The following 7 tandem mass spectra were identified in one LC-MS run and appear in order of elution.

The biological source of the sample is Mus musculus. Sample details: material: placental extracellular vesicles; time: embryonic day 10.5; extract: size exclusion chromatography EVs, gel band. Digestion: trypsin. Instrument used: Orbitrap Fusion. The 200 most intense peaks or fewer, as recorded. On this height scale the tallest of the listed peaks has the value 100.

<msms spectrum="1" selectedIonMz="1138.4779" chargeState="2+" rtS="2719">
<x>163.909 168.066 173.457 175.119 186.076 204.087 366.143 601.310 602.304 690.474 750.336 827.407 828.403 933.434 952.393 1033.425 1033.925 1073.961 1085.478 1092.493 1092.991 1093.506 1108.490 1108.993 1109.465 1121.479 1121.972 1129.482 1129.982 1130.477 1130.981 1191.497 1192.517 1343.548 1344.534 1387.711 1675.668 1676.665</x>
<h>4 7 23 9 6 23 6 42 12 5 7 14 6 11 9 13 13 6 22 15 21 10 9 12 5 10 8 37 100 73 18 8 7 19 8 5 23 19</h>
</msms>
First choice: LPYGGQC[+58.0055]RPC[+58.0055]PC[+58.0055]PEGPGSQR (prob. 0.90)
Peaks accounted for: 175.119 y1, 601.310 y6, 602.304 y6 13C, 827.407 y8, 828.403 y8 13C, 933.434 b8, 1033.425 y18++, 1033.925 y18++ 13C, 1085.478 y10, 1129.482 parent-H2O++, 1129.982 parent-NH3++, 1130.477 parent-NH3++ 13C, 1130.981 parent-NH3++ 13C2, 1191.497 b10, 1192.517 b10 13C, 1343.548 y12, 1344.534 y12 13C, 1675.668 b14, 1676.665 b14 13C

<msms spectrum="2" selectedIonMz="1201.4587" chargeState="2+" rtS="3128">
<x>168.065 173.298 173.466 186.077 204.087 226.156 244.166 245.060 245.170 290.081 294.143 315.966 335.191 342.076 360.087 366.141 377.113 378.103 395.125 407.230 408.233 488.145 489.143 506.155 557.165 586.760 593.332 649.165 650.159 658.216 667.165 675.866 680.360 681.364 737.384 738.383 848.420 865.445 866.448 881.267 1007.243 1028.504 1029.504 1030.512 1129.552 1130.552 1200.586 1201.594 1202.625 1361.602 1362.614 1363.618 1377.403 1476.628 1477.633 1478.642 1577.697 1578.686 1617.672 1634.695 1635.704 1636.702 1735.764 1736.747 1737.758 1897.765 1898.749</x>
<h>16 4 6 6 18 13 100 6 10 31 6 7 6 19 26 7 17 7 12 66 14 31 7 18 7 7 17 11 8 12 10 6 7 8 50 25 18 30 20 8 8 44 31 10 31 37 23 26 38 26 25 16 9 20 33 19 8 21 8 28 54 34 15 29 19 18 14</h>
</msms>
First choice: ESC[+58.0055]QC[+58.0055]TGTDC[+58.0055]ATYQGSSVYPK (prob. 0.90)
Peaks accounted for: 226.156 y2-H2O, 244.166 y2, 245.170 y2 13C, 290.081 internal-C[+58.0055]Q, 360.087 b3-H2O, 377.113 internal-SC[+58.0055]Q, 378.103 b3, 407.230 y3, 408.233 y3 13C, 488.145 b4-H2O, 489.143 b4-H2O 13C, 506.155 b4, 593.332 y5, 649.165 b5-H2O, 650.159 b5-H2O 13C, 667.165 b5, 680.360 y6, 737.384 y7, 738.383 y7 13C, 848.420 y8-NH3, 865.445 y8, 866.448 y8 13C, 1028.504 y9, 1029.504 y9 13C, 1030.512 y9 13C2, 1129.552 y10, 1130.552 y10 13C, 1361.602 y12, 1362.614 y12 13C, 1363.618 y12 13C2, 1476.628 y13, 1477.633 y13 13C, 1478.642 y13 13C2, 1577.697 y14, 1617.672 y15-NH3, 1634.695 y15, 1635.704 y15 13C, 1636.702 y15 13C2, 1735.764 y16, 1736.747 y16 13C, 1737.758 y16 13C2

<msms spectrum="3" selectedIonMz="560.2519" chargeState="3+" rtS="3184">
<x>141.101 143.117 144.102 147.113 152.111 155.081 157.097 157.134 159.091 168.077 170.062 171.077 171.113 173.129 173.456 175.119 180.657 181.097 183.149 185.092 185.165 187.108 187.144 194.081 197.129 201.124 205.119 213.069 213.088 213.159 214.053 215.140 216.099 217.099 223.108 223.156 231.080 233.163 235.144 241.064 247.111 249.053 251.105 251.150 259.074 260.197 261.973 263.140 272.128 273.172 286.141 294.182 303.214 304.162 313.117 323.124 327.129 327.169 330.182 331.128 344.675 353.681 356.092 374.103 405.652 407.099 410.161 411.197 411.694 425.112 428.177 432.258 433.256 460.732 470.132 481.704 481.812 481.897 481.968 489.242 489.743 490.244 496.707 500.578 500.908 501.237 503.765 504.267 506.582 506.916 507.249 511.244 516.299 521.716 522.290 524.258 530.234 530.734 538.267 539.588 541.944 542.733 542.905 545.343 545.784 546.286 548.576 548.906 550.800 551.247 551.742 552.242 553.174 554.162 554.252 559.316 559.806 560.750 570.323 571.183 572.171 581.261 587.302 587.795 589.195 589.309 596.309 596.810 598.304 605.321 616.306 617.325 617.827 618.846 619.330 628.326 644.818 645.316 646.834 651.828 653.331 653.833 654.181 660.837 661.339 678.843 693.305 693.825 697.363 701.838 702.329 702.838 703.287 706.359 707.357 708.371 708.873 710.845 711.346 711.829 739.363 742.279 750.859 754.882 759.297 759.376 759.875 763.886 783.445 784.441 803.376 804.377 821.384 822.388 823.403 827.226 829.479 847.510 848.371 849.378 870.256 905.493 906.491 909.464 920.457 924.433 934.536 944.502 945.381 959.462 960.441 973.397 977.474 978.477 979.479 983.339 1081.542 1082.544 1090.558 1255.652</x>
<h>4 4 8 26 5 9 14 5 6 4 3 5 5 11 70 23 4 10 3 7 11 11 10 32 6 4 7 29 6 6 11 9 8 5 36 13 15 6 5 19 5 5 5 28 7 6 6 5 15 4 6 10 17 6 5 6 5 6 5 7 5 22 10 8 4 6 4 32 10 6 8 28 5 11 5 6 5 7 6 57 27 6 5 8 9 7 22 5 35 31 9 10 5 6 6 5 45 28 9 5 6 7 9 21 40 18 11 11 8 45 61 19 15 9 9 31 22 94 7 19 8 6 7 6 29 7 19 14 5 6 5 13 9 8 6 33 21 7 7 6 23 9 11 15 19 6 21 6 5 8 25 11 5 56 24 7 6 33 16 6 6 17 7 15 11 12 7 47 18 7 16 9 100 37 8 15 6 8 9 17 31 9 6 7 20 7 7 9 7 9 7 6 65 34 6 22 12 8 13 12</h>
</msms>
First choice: C[+58.0055]PDNTLGVDC[+58.0055]IERK (prob. 0.90)
Peaks accounted for: 143.117 internal-LG-CO, 147.113 y1, 152.111 y2++, 157.097 internal-GV, 171.113 internal-LG, 185.092 internal-PD-CO, 187.144 internal-TL-CO, 197.129 internal-TL-H2O, 213.088 internal-PD, 215.140 internal-TL, 216.099 internal-NT, 231.080 a2, 241.064 b2-H2O, 259.074 b2, 272.128 internal-GVD, 273.172 y4++, 303.214 y2, 313.117 internal-DNT-H2O, 327.129 internal-PDN, 331.128 internal-DNT, 344.675 y5-H2O++, 353.681 y5++, 356.092 b3-H2O, 374.103 b3, 411.197 y6++, 411.694 y6++ 13C, 428.177 internal-PDNT, 432.258 y3, 433.256 y3 13C, 460.732 y7++, 470.132 b4-H2O, 489.242 y8++, 489.743 y8++ 13C, 490.244 y8++ 13C2, 506.582 y13+++, 506.916 y13+++ 13C, 507.249 y13+++ 13C2, 545.343 y4, 545.784 y9++, 546.286 y9++ 13C, 554.252 parent-H2O+++, 571.183 b5-H2O, 572.171 b5-NH3, 587.302 y10-H2O++, 587.795 y10-NH3++, 589.195 b5, 596.309 y10++, 596.810 y10++ 13C, 644.818 y11-NH3++, 645.316 y11-NH3++ 13C, 653.331 y11++, 653.833 y11++ 13C, 701.838 y12-H2O++, 702.329 y12-NH3++, 702.838 y12-NH3++ 13C, 706.359 y5, 707.357 y5 13C, 708.371 y5 13C2, 710.845 y12++, 711.346 y12++ 13C, 742.279 b7-NH3, 750.859 y13-NH3++, 759.297 b7, 759.376 y13++, 759.875 y13++ 13C, 803.376 y6-H2O, 804.377 y6-H2O 13C, 821.384 y6, 822.388 y6 13C, 823.403 y6 13C2, 920.457 y7, 959.462 y8-H2O, 973.397 b9, 977.474 y8, 978.477 y8 13C, 979.479 y8 13C2, 1090.558 y9

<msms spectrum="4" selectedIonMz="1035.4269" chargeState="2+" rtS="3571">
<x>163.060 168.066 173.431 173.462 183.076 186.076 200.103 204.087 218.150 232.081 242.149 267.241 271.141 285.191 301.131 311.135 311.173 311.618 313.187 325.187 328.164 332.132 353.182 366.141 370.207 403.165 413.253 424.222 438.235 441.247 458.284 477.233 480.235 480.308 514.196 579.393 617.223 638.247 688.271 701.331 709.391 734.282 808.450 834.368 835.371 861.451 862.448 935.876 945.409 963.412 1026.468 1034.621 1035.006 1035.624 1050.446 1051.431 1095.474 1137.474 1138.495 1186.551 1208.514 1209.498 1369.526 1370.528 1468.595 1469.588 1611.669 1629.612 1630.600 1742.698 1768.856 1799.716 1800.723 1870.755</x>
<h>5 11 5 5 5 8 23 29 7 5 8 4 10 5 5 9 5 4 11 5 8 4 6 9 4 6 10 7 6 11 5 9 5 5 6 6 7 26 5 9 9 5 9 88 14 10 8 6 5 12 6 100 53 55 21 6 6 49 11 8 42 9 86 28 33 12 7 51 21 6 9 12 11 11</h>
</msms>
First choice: AQAGLC[+58.0055]VC[+58.0055]ASSEPVC[+58.0055]GSDAK (prob. 0.90)
Peaks accounted for: 183.076 b2-NH3, 200.103 b2, 218.150 y2, 242.149 internal-AGL, 271.141 b3, 311.135 b4-NH3, 328.164 b4, 332.132 internal-GLC[+58.0055], 370.207 internal-QAGL, 403.165 internal-AGLC[+58.0055], 413.253 a5, 424.222 b5-NH3, 441.247 b5, 477.233 y5, 617.223 internal-PVC[+58.0055]GSD, 638.247 y6, 701.331 b7, 834.368 y8, 835.371 y8 13C, 935.876 y18++, 945.409 y9-H2O, 963.412 y9, 1050.446 y10, 1137.474 y11, 1138.495 y11 13C, 1208.514 y12, 1209.498 y12 13C, 1369.526 y13, 1370.528 y13 13C, 1468.595 y14, 1469.588 y14 13C, 1629.612 y15, 1630.600 y15 13C, 1742.698 y16, 1799.716 y17, 1800.723 y17 13C, 1870.755 y18

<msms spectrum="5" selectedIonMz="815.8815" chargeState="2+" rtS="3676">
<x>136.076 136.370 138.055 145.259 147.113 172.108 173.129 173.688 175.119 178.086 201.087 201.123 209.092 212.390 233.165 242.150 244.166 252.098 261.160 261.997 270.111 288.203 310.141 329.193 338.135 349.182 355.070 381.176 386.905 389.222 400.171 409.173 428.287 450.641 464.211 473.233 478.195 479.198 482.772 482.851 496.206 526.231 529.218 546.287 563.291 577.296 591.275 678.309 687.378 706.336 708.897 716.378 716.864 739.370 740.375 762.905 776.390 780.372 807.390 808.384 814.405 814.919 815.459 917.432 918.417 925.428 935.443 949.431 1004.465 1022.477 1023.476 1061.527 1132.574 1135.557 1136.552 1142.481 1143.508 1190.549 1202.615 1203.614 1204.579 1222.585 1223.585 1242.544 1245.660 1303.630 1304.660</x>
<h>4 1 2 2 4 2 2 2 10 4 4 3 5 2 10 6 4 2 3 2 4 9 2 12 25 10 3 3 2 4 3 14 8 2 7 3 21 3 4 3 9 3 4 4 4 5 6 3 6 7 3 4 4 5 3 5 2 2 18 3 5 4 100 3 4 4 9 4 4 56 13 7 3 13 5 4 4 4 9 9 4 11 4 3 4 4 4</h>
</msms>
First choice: [-17.0265]-QPEASISQTEIDSSR (prob. 0.99)
Calculated monoisotopic mass: 1629.7482 Da
Cleavages seen: 12 of 14
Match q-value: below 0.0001
Peaks accounted for: 173.129 internal-SI-CO, 175.119 y1, 201.087 internal-EA, 201.123 internal-SI, 209.092 b2, 310.141 a3, 338.135 b3, 349.182 y3, 381.176 a4, 409.173 b4, 464.211 y4, 478.195 b5-H2O, 479.198 b5-H2O 13C, 496.206 b5, 577.296 y5, 591.275 b6-H2O, 678.309 b7-H2O, 706.336 y6, 807.390 y7, 808.384 y7 13C, 917.432 y8-H2O, 918.417 y8-NH3, 925.428 b9, 935.443 y8, 1004.465 y9-H2O, 1022.477 y9, 1023.476 y9 13C, 1135.557 y10, 1136.552 y10 13C, 1204.579 y11-H2O, 1222.585 y11, 1223.585 y11 13C

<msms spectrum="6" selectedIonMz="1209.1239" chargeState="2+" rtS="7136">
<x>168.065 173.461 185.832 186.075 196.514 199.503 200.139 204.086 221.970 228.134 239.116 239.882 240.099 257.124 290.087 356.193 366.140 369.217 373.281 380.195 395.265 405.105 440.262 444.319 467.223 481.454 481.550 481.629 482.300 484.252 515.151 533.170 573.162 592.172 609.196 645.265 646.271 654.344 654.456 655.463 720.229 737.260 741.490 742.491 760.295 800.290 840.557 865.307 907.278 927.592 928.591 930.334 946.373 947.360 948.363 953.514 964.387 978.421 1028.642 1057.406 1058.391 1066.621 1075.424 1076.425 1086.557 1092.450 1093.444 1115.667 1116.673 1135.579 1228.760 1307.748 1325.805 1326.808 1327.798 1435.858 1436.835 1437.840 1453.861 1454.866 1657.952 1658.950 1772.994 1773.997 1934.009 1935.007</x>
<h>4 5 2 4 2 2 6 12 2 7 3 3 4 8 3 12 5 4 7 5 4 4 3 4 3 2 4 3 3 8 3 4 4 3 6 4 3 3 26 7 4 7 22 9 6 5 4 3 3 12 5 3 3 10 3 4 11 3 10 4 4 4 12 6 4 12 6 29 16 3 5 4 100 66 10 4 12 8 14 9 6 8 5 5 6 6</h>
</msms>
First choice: NLQQC[+58.0055]DGFQPISTSVSPLALIK (prob. 0.90)
Peaks accounted for: 200.139 a2, 228.134 b2, 257.124 internal-QQ, 356.193 b3, 369.217 internal-SPLA, 373.281 y3, 395.265 internal-PLAL, 405.105 internal-QC[+58.0055]D, 444.319 y4, 467.223 b4-NH3, 484.252 b4, 533.170 internal-QQC[+58.0055]D, 645.265 b5, 646.271 b5 13C, 654.456 y6, 655.463 y6 13C, 741.490 y7, 742.491 y7 13C, 760.295 b6, 800.290 b7-NH3, 840.557 y8, 927.592 y9, 928.591 y9 13C, 946.373 b8-H2O, 947.360 b8-NH3, 948.363 b8-NH3 13C, 964.387 b8, 1028.642 y10, 1075.424 b9-NH3, 1076.425 b9-NH3 13C, 1086.557 y20-H2O++, 1092.450 b9, 1093.444 b9 13C, 1115.667 y11, 1116.673 y11 13C, 1228.760 y12, 1325.805 y13, 1326.808 y13 13C, 1327.798 y13 13C2, 1435.858 y14-H2O, 1436.835 y14-NH3, 1437.840 y14-NH3 13C, 1453.861 y14, 1454.866 y14 13C, 1657.952 y16, 1658.950 y16 13C, 1772.994 y17, 1773.997 y17 13C, 1934.009 y18, 1935.007 y18 13C

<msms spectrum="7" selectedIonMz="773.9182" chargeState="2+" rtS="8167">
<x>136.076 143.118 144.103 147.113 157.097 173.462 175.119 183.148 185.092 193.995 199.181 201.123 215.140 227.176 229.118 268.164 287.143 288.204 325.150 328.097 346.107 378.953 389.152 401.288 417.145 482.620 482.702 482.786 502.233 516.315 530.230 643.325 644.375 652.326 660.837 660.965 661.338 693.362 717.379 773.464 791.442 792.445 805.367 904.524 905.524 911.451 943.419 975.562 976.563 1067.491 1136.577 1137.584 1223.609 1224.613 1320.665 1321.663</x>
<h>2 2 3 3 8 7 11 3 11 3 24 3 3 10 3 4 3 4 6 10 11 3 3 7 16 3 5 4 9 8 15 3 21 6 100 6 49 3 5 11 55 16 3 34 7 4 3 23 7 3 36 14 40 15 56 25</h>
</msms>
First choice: LLPSC[+58.0055]ALFQDLLR (prob. 0.90)
Peaks accounted for: 157.097 internal-PS-CO, 175.119 y1, 185.092 internal-PS, 199.181 a2, 201.123 internal-DL-CO, 227.176 b2, 229.118 internal-DL, 288.204 y2, 328.097 internal-PSC[+58.0055]-H2O, 346.107 internal-PSC[+58.0055], 401.288 y3, 417.145 internal-PSC[+58.0055]A, 516.315 y4, 530.230 internal-PSC[+58.0055]AL, 644.375 y5, 652.326 y11-NH3++, 660.837 y11++, 661.338 y11++ 13C, 717.379 y12++, 791.442 y6, 792.445 y6 13C, 904.524 y7, 905.524 y7 13C, 975.562 y8, 976.563 y8 13C, 1136.577 y9, 1137.584 y9 13C, 1223.609 y10, 1224.613 y10 13C, 1320.665 y11, 1321.663 y11 13C